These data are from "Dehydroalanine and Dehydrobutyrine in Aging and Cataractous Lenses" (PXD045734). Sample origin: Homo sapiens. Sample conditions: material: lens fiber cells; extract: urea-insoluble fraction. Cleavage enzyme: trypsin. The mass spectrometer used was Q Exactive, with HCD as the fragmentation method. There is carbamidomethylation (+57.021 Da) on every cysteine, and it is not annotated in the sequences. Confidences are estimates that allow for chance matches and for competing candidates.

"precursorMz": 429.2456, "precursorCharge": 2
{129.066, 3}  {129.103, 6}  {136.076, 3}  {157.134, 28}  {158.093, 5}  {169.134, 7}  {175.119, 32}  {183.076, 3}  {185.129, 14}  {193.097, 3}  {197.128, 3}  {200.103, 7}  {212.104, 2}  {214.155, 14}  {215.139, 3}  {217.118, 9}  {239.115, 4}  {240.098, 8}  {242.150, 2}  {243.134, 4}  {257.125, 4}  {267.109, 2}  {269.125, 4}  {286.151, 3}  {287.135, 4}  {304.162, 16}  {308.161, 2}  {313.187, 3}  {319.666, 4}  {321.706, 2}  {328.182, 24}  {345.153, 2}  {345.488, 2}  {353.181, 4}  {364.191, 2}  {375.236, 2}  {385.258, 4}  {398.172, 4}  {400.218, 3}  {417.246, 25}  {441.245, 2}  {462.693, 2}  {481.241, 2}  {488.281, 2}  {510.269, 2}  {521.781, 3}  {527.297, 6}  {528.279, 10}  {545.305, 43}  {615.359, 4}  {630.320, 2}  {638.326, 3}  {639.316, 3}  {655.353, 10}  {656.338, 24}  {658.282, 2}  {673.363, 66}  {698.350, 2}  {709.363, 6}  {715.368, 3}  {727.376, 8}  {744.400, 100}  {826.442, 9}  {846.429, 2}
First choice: IAQQLER
Probability: 50%
Other candidates: LAQQLER (50%)
The sequence fits with Ile and with Leu.
Precursor neutral mass: 856.477 Da
Fragment matches (first sequence): a_2 = 157.134; y_1-NH3 = 158.093; y_1 = 175.119; b_2 = 185.129; internal AQ = 200.103; internal QL-CO = 214.155; internal LE-CO = 215.139; internal QL = 242.150; internal LE = 243.134; internal QQ = 257.125; y_2-H2O = 286.151; y_2-NH3 = 287.135; y_2 = 304.162; b_3 = 313.187; y_5-H2O(2+) = 328.182; y_6-NH3(2+) = 364.191; y_3-NH3 = 400.218; y_3 = 417.246; b_4 = 441.245; y_4-H2O = 527.297; y_4-NH3 = 528.279; y_4 = 545.305; y_5-H2O = 655.353; y_5-NH3 = 656.338; y_5 = 673.363; y_6-NH3 = 727.376; y_6 = 744.400